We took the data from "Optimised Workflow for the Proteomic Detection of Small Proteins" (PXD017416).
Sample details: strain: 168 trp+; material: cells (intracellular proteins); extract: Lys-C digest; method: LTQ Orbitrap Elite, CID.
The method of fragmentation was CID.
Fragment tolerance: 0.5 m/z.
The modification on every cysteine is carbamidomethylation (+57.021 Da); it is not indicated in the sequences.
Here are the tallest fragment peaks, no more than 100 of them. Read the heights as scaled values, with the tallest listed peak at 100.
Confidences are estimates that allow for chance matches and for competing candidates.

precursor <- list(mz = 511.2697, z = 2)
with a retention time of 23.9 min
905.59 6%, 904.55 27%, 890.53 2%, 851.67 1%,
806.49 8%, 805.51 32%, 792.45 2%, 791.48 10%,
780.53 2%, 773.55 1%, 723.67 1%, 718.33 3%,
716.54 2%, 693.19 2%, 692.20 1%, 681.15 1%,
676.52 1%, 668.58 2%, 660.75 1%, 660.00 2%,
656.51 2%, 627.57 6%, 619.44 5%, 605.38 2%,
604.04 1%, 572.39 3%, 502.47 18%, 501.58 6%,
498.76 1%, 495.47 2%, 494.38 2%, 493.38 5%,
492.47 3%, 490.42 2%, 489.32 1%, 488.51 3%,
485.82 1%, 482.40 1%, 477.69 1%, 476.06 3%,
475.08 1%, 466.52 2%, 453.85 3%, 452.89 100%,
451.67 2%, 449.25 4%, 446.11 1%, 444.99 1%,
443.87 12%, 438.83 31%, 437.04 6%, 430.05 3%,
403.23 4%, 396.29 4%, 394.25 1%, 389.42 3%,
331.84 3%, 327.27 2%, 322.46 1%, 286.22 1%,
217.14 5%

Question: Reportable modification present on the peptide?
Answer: None.

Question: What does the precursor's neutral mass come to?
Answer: The value is 1020.525 Da, the product of (m/z − 1.00728) and 2.

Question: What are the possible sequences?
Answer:
1) GIRYEGEVV, probability 0.99

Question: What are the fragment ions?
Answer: 217.14 -> y2+, 490.42 -> b4+, 619.44 -> b5+, 805.51 -> b7+, 904.55 -> b8+, 452.89 -> b8++, 443.87 -> b8-H2O++, 502.47 -> p-H2O++, 806.49 -> b7+ isotope, 905.59 -> b8+ isotope